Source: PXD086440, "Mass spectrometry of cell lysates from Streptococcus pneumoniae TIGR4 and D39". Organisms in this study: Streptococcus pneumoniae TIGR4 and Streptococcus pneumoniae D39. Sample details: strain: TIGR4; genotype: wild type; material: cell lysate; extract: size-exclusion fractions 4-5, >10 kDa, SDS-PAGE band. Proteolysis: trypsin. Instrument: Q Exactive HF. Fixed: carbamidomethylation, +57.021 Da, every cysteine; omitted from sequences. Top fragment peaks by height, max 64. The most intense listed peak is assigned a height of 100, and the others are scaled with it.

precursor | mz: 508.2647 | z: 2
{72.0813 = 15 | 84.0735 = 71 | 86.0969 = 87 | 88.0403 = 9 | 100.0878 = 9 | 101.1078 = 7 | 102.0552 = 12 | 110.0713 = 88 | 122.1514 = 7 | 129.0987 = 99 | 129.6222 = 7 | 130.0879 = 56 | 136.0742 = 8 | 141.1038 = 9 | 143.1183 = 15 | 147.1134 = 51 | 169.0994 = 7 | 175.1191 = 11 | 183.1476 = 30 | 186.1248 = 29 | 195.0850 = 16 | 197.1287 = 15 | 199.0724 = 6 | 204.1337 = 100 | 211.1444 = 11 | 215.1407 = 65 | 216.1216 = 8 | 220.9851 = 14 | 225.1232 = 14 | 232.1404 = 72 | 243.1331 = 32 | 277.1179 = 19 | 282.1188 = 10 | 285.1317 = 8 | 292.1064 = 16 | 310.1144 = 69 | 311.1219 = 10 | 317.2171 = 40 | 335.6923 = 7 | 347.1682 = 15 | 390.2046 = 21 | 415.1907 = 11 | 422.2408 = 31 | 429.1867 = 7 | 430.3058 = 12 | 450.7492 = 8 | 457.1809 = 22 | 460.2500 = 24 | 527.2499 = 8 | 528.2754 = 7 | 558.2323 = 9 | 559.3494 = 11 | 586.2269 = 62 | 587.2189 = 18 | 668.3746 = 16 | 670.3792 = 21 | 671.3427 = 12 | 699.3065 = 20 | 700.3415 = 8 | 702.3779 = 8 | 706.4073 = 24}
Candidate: DGHFEILGK [0.99]
Chemical formula: C46H70N12O14 | Backbone bonds with an ion: 8 of 8 | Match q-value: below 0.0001 | Protein match: Cell wall-associated serine protease PrtA (prtA, A0A0H2ZRA8) | Taxon: Streptococcus pneumoniae | Observed mass: 1014.515 Da | Residues whose order the peaks leave open: none
Assignments: 86.10 is imm(L/I) | 88.04 is a1+ | 101.11 is imm(K) | 102.06 is imm(E) | 110.07 is imm(H) | 130.09 is y1-NH3+ | 147.11 is y1+ | 186.12 is y2-H2O+ | 204.13 is y2+ | 215.14 is internal EI-CO | 225.12 is internal EI-H2O | 243.13 is internal EI | 277.12 is internal FE | 282.12 is a3+ | 285.13 is internal HF | 292.11 is b3-H2O+ | 310.11 is b3+ | 317.22 is y3+ | 390.20 is internal FEI | 422.24 is y7++ | 429.19 is a4+ | 430.31 is y4+ | 450.75 is y8++ | 457.18 is b4+ | 558.23 is a5+ | 559.35 is y5+ | 586.23 is b5+ | 699.31 is b6+ | 706.41 is y6+